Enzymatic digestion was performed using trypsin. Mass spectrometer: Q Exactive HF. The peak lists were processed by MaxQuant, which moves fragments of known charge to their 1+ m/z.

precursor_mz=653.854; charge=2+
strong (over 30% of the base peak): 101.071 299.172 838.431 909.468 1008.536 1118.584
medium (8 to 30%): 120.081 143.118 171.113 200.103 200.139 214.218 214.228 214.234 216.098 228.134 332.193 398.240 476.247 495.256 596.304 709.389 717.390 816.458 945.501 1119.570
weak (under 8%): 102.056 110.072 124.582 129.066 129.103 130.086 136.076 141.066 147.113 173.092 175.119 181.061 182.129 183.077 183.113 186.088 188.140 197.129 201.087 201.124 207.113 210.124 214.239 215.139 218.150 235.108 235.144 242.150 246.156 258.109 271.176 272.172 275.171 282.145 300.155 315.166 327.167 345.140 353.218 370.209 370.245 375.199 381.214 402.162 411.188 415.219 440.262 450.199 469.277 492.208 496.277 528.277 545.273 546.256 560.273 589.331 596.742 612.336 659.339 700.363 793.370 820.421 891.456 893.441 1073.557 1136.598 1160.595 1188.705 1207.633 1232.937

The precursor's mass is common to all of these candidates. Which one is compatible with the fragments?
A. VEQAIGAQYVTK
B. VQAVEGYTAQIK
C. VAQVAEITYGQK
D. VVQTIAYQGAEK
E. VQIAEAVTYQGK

C, that is, VAQVAEITYGQK.

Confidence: 99%
Peak identities: 101.071 = immonium Q; 102.056 = immonium E; 129.103 = y1-H2O; 130.086 = y1-NH3; 136.076 = immonium Y; 143.118 = a2; 147.113 = y1; 171.113 = b2; 173.092 = int. AE-CO; 183.077 = int. AE-H2O; 186.088 = int. GQ; 197.129 = int. IT-H2O; 200.103 = int. AQ; 200.139 = int. QV-CO; 201.087 = int. AE; 215.139 = int. IT; 228.134 = int. QV; 271.176 = a3; 275.171 = y2; 282.145 = b3-NH3; 299.172 = b3; 300.155 = int. VAE; 315.166 = y3-NH3; 332.193 = y3; 370.209 = int. AQVA; 370.245 = a4; 381.214 = b4-NH3; 398.240 = b4; 415.219 = int. AEIT; 450.199 = int. TYGQ; 469.277 = b5; 495.256 = y4; 596.304 = y5; 709.389 = y6; 820.421 = y7-H2O; 838.431 = y7; 891.456 = y8-H2O; 909.468 = y8; 1008.536 = y9; 1118.584 = y10-H2O; 1119.570 = y10-NH3; 1136.598 = y10; 1160.595 = b11; 1207.633 = y11